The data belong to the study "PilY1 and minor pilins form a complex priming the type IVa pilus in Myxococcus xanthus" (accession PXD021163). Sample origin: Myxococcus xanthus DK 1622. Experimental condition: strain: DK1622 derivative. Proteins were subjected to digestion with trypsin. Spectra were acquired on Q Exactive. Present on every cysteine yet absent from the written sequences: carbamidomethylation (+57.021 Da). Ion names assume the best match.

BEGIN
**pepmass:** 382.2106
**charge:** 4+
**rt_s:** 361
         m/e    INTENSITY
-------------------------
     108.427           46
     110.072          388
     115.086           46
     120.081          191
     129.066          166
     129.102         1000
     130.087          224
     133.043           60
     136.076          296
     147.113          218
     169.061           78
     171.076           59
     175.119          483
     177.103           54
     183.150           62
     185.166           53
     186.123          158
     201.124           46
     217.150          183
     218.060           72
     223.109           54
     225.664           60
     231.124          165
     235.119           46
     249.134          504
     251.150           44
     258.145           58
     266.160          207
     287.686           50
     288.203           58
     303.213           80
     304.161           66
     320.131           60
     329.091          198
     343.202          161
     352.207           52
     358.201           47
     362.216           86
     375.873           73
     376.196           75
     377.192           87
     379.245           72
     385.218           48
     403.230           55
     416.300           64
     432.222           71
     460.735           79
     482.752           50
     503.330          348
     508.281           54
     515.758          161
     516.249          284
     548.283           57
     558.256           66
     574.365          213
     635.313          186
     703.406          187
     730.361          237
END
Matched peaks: [(175.119, "y1"), (303.213, "y2"), (416.300, "y3"), (503.330, "y4"), (574.365, "y5"), (287.686, "y5²⁺"), (703.406, "y6"), (352.207, "y6²⁺"), (432.222, "y7²⁺"), (460.735, "y8²⁺"), (266.160, "b2"), (379.245, "b3"), (343.202, "y6-H2O²⁺"), (515.758, "y9-H2O²⁺"), (516.249, "y9-NH3²⁺"), (249.134, "b2-NH3"), (362.216, "b3-NH3"), (201.124, "int SL"), (218.060, "int GC"), (251.150, "int HI"), (110.072, "imm. H"), (133.043, "imm. C(cam)")]
Possible peptides:
1) KHIVQGCEASLKR | 99%
Modified residues: only the fixed ones; Error: -4.0 ppm; Share of listed intensity explained: 44%; Backbone bonds with an ion: 10 of 12; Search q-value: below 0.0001; Protein: Oxidoreductase, aldo/keto reductase family (MXAN_4003, Q1D590); Location: 103-115; Organism: Myxococcus xanthus; Observed mass: 1524.813 Da; Order not shown by the fragments: K1-H2, V4-Q5